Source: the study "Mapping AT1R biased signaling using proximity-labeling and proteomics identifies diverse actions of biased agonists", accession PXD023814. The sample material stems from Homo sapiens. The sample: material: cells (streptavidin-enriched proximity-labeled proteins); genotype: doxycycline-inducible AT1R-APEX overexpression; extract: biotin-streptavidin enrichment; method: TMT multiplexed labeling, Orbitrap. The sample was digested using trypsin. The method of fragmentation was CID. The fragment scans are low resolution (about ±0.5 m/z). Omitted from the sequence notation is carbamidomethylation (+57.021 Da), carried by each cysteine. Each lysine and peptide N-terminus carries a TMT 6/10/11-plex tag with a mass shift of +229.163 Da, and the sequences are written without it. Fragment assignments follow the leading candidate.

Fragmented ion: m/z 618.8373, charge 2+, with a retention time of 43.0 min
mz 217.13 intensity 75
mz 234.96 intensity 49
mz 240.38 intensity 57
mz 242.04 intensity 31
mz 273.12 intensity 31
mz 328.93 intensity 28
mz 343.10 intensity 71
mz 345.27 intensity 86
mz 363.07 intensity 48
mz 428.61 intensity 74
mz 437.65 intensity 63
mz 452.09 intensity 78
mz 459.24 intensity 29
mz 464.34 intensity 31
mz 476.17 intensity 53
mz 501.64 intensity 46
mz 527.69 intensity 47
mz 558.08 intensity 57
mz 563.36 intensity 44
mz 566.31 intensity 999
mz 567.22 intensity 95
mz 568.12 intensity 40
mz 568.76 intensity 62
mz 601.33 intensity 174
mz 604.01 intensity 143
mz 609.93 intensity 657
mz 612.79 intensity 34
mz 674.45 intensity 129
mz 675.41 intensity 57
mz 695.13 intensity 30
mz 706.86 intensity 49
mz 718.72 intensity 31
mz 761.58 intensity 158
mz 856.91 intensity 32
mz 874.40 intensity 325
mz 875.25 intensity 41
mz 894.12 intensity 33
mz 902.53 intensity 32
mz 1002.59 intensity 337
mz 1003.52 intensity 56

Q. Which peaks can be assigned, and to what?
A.
y2 +ES: 234.96
y3 +Q: 363.07
y4 +L: 476.17
y5 +S: 563.36
b1 +L: 343.10
b4 +TVM: 674.45
b5 +S: 761.58
b6 +L: 874.40
b7 +Q: 1002.59
y2-H2O: 217.13
y3-H2O: 345.27
y4-NH3: 459.24
precursor-H2O++: 609.93
b4 isotope: 675.41
b6 isotope: 875.25
b7 isotope: 1003.52

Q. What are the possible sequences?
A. LTVMSLQES 0.99

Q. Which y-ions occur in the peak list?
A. y2, y3, y4 and y5.

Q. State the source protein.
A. Filamin-B (FLNB, O75369), residues 2290 to 2298.